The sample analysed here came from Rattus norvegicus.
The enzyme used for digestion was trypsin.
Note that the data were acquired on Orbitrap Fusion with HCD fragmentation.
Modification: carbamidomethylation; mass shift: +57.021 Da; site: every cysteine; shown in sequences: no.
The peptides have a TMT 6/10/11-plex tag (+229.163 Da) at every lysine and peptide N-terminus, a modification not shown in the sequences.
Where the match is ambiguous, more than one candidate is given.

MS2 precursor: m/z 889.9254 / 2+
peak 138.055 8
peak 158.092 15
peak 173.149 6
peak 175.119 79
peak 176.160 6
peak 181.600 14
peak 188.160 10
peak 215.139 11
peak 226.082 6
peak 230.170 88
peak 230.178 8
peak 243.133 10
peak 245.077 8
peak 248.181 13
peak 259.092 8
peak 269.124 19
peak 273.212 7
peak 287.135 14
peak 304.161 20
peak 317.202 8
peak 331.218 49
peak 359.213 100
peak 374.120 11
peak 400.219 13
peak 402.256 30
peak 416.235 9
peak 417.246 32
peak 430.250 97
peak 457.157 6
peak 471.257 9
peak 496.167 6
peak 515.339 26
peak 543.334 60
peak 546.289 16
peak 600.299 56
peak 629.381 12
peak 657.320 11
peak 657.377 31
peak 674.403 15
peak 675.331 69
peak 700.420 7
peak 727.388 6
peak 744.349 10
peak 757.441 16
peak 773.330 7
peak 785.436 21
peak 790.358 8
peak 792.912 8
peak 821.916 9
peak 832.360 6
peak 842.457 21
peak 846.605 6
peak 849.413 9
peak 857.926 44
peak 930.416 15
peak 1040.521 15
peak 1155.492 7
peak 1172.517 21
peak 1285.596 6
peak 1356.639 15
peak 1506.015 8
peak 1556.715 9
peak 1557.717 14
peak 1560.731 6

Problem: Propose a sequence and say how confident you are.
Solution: EAINQGM(ox)DEELER [near certain, 99%]

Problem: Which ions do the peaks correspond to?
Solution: y1-NH3 (158.09); y1 (175.12); internal-EL-CO (215.14); cleaved tag (230.17); internal-EL (243.13); internal-DE (245.08); internal-EE (259.09); y2-NH3 (287.14); y2 (304.16); a1 (331.22); b1 (359.21); internal-DEE (374.12); y3-NH3 (400.22); a2 (402.26); y3 (417.25); b2 (430.25); a3 (515.34); b3 (543.33); y4 (546.29); a4 (629.38); y5-H2O (657.32); b4 (657.38); y5 (675.33); a5 (757.44); y6-NH3 (773.33); b5 (785.44); y6 (790.36); b6 (842.46); precursor-CH4SO 2+ (857.93); y8-CH4SO (930.42); b8-CH4SO (1040.52); y10-CH4SO (1172.52); y11-CH4SO (1285.60); y12-CH4SO (1356.64)

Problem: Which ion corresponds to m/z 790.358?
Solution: It is y6 at m/z 790.358: the last 6 residues (DEELER), charge 1+.

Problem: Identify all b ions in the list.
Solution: b1, b2, b3, b4, b5 and b6.

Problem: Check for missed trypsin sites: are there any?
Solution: Zero.